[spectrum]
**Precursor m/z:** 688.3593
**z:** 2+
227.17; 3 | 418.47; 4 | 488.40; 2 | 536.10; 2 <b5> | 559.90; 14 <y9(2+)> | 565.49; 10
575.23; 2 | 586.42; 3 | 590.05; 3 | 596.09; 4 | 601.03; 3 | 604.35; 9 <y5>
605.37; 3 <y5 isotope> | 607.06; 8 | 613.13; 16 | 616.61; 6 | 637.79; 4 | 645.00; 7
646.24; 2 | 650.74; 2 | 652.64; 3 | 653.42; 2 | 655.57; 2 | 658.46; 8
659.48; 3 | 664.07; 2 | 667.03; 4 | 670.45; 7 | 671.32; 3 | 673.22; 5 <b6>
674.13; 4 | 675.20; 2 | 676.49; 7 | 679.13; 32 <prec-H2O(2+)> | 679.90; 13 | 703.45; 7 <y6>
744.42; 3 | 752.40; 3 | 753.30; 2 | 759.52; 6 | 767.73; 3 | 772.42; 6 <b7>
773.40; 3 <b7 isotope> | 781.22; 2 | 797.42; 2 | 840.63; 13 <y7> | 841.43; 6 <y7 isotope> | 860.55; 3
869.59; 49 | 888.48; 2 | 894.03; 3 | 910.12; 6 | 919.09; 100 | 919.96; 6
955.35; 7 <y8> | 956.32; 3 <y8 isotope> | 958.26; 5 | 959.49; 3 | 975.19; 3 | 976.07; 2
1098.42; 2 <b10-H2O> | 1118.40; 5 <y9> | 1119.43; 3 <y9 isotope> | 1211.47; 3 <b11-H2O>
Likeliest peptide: SGIYDHVWGTLK
Confidence in the match: very likely
Formula: C64H94N16O18
Matched intensity: 26%
Bonds covered: 5 of 11
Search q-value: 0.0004

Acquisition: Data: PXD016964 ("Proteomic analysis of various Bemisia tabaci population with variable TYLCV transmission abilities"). Organism(s): Bemisia tabaci. Recorded for this sample: material: whole adult insects; medium: cotton seedlings. Enzyme: trypsin. Tandem mass spectra were obtained on LTQ Orbitrap Velos. Fragments were measured at unit resolution, so match them within 0.5 m/z.